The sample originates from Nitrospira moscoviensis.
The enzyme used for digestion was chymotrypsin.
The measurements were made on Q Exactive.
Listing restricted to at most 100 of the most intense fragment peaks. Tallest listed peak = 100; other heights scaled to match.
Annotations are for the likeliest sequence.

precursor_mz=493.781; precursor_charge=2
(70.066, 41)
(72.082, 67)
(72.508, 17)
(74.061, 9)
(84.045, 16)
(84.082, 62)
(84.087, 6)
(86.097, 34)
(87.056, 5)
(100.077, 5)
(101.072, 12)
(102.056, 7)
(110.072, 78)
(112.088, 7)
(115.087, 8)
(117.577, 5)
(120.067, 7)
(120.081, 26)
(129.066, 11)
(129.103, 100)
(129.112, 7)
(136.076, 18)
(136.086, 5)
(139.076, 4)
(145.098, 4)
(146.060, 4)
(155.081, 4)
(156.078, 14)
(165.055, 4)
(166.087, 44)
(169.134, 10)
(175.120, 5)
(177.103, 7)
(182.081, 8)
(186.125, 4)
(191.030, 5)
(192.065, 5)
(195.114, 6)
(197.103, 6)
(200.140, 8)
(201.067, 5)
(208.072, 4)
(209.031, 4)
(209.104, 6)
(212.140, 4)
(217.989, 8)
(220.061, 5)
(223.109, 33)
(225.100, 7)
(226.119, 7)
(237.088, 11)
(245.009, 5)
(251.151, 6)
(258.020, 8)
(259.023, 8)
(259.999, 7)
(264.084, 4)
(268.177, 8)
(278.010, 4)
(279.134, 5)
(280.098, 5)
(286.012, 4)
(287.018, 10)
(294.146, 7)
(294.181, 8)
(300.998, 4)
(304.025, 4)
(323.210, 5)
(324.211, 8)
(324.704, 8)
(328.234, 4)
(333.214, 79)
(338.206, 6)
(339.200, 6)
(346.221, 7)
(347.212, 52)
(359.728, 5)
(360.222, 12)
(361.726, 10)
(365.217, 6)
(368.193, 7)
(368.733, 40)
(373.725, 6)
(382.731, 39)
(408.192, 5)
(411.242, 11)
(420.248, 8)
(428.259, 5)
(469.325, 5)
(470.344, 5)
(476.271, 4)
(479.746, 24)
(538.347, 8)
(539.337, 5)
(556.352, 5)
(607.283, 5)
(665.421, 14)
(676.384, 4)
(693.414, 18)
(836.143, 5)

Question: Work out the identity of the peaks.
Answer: 166.087 [y1] | 223.109 [y2] | 294.146 [y3] | 469.325 [b4] | 556.352 [b5] | 693.414 [b6] | 347.212 [b6++] | 382.731 [b7++] | 411.242 [b8++] | 268.177 [b2-NH3] | 538.347 [b5-H2O] | 539.337 [b5-NH3] | 676.384 [b6-NH3] | 338.206 [b6-H2O++] | 373.725 [b7-H2O++] | 665.421 [a6] | 428.259 [int(RLAS)] | 84.082 [imm(K-NH3)] | 86.097 [imm(L/I)] | 110.072 [imm(H)] | 112.088 [imm(R-NH3)] | 120.081 [imm(F)]

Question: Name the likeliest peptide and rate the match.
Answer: KRLASHAGF - very strong, 99%

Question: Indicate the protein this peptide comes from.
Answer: Putative Vitamin B12 transporter BtuB (NITMOv2_1830, A0A0K2GBC1), residues 394 to 402.

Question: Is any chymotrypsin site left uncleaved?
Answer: The enzyme failed to cut after L3, giving a count of 1.